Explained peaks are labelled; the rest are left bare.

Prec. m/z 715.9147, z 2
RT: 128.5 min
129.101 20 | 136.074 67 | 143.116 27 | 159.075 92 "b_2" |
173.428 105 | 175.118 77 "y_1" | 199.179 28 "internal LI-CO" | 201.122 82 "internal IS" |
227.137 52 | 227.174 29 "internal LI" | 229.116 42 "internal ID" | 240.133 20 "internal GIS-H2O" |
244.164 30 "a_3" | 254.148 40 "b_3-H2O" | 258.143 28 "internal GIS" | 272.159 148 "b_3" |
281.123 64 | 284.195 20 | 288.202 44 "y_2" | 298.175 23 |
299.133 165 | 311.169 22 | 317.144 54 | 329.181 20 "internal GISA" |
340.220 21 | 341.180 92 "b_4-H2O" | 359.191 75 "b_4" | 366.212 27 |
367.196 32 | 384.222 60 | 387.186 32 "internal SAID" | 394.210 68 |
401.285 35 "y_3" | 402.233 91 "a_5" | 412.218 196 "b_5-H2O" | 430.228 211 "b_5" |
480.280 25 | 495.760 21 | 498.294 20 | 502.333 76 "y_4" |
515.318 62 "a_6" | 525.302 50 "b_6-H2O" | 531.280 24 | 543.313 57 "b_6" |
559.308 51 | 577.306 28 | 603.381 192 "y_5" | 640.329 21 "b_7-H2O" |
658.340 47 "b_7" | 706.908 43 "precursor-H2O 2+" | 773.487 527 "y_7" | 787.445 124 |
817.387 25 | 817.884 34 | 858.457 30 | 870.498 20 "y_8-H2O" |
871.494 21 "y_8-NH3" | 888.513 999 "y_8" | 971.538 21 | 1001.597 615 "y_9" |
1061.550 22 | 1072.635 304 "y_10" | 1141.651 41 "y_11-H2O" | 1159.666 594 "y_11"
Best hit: TGISAIDGLTTLIR (99%)
Modifications: none
Molecular formula: C62H111N17O21
Theoretical neutral mass: 1429.8140 Da
Mass error: +0.6 ppm
Bond coverage: 11 of 13
Precursor neutral mass: 1429.815 Da
Order taken from the database: T1-G2, G8-L9
Looks chimeric with: LYRPFNAQALIDAIPDTVK/3 at m/z 715.73, with y_5 559.308 | y_8 858.457 | y_9 971.538 | b_9 1061.550

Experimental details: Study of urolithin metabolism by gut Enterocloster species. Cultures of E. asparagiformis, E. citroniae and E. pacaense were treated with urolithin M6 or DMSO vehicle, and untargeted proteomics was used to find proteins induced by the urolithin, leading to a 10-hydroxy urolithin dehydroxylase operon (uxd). Recorded for this sample: material: cell lysate; treatment: vehicle (DMSO); time: 4 h. The digesting enzyme was trypsin. MS/MS acquired on Orbitrap Fusion.